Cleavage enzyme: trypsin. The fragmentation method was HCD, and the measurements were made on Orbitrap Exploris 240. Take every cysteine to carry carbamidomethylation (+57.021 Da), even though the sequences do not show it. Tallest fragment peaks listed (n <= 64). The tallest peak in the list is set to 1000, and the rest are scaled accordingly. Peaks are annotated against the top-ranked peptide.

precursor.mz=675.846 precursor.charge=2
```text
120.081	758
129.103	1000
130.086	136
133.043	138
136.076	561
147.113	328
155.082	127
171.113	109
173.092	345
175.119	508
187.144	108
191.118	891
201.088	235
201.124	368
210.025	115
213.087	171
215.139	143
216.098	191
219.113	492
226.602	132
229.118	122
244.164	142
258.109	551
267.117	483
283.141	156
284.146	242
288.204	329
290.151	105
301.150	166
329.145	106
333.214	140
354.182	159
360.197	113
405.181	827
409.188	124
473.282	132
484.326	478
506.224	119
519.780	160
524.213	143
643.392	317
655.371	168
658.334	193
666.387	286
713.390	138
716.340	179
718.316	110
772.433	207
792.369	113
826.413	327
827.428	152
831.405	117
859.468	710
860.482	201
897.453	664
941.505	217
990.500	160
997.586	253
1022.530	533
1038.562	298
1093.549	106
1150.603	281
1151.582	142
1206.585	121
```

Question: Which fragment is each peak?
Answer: y1 175.12; y3 360.20; y4 473.28; y6 643.39; y7 772.43; y8 859.47; y9 1022.53; y11 1150.60; b2 201.09; b3 258.11; b4 329.15; a2 173.09; a4 301.15; Imm-Y 136.08

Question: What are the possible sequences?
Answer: AEGAYSEGLLNAR, probability 90%

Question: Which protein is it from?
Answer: (thale cress) hypothetical protein (AN1_LOCUS6189, A0A654EN28), residues 123 to 135; it is shared, with other genes numbering 1.

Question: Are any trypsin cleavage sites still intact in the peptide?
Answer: There are none.